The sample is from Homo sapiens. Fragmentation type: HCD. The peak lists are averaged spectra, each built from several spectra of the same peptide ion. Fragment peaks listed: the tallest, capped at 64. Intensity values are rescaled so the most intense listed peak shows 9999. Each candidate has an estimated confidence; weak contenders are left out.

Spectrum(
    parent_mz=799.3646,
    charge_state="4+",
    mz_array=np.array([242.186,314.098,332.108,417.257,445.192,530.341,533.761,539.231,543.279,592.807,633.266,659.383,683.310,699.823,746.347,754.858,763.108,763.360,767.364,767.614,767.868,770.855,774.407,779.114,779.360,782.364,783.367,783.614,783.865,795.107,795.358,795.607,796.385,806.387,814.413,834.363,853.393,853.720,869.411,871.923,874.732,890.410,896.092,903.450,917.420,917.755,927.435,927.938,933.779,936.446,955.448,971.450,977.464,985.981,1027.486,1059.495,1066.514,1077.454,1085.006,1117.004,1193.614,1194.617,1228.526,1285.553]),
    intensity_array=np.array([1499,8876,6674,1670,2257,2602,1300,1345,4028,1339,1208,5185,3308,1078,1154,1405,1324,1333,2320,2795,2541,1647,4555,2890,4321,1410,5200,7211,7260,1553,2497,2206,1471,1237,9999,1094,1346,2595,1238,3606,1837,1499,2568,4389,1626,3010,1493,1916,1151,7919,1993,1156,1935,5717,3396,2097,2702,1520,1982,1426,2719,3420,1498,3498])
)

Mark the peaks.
[(417.257, "y3 +NKR"), (530.341, "y4 +I"), (659.383, "y5 +E"), (774.407, "y6 +D"), (903.450, "y7 +E"), (1066.514, "y8 +Y"), (533.761, "y8++"), (1194.617, "y9 +K"), (814.413, "y12++ +YRN"), (543.279, "y12+++"), (871.923, "y13++ +D"), (936.446, "y14++ +E"), (985.981, "y15++ +V"), (1059.495, "y16++ +M[+15.9949]"), (1117.004, "y17++ +D"), (874.732, "y20+++ +NM[+15.9949]Q"), (917.420, "y21+++ +K"), (332.108, "b3 +DSE"), (445.192, "b4 +L"), (834.363, "b7 +KNM[+15.9949]"), (1077.454, "b9 +QD"), (539.231, "b9++"), (927.435, "y14-H2O++"), (927.938, "y14-NH3++"), (977.464, "y15-NH3++"), (1027.486, "y16-CH4SO++"), (1085.006, "y17-CH4SO++"), (314.098, "b3-H2O"), (783.367, "prec-CH4SO++++"), (795.107, "prec-NH3++++"), (242.186, "internal LK"), (783.614, "prec-CH4SO++++ iso1"), (783.865, "prec-CH4SO++++ iso2"), (795.358, "prec-NH3++++ iso1"), (795.607, "prec-NH3++++ iso2"), (917.755, "y21+++ iso1")]

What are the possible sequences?
DSELKNM[+15.9949]QDM[+15.9949]VEDYRNKYEDEINKR, probability 99%

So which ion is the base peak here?
The m/z 814.413 peak is y12++, meaning the last 12 residues (YRNKYEDEINKR), charge 2+.

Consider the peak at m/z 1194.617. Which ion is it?
At m/z 1194.617 the ion is y9, which denotes the last 9 residues (KYEDEINKR), charge 1+.

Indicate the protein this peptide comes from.
Keratin, type II cytoskeletal 1 (KRT1, P04264), residues 253 to 277.

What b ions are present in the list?
b3, b4, b7 and b9.